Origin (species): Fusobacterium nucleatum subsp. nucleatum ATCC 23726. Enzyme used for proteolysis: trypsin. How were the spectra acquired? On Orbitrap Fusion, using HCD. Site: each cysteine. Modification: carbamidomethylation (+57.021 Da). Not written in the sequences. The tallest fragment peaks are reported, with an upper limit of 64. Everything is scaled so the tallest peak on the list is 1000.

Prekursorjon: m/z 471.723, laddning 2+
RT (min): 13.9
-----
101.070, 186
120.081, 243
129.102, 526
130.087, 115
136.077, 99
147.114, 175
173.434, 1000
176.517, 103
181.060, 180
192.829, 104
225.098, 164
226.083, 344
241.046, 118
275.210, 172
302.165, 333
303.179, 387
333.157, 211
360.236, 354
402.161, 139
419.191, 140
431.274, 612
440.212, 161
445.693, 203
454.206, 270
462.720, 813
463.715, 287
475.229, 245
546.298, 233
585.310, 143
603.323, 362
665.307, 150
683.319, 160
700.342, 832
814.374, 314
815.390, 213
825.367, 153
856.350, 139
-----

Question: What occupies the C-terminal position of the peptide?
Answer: The residue is lysine (K).

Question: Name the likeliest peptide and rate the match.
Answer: [Gln->pyro-Glu]-QNNGDAGRK (high, 99%)

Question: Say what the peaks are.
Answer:
* 101.070 = Q immonium
* 129.102 = y1-H2O
* 130.087 = y1-NH3
* 147.114 = y1
* 226.083 = b2
* 302.165 = y6(2+)
* 360.236 = y3
* 431.274 = y4
* 462.720 = parent-H2O(2+)
* 546.298 = y5
* 585.310 = y6-H2O
* 603.323 = y6
* 700.342 = y7-NH3

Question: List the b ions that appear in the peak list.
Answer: b2.

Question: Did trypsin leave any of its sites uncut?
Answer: Yes; the enzyme missed 1, after R8.

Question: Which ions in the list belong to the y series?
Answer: y1, y3, y4, y5 and y6.

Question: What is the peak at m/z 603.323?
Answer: At m/z 603.323 the ion is y6, which denotes the last 6 residues (GDAGRK), charge 1+.